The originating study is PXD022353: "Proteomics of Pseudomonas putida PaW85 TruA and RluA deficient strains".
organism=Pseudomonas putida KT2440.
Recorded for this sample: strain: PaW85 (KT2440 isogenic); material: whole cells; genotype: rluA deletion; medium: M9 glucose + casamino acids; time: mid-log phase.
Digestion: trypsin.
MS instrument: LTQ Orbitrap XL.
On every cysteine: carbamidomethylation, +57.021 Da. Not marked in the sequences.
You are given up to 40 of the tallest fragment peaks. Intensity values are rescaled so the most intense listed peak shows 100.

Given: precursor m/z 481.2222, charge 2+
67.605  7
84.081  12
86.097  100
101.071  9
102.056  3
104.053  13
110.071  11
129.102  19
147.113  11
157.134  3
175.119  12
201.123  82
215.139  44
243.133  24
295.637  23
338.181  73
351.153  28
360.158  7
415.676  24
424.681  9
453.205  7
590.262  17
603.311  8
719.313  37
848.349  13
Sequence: LEEHDYR, probability 0.99
Modifications: none
Precursor error: -0.3 ppm
Explained intensity: 72%
Backbone bonds with an ion: 6 of 6
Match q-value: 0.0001
Measured neutral mass: 960.430 Da
Order taken from the database: none
Ions assigned: {"imm. L/I": 86.10, "imm. E": 102.06, "imm. H": 110.07, "y1": 175.12, "a2": 215.14, "b2": 243.13, "y4++": 295.64, "y2": 338.18, "y5-H2O++": 351.15, "y5++": 360.16, "y6-H2O++": 415.68, "y6++": 424.68, "y3": 453.21, "y4": 590.26, "y5": 719.31, "y6": 848.35}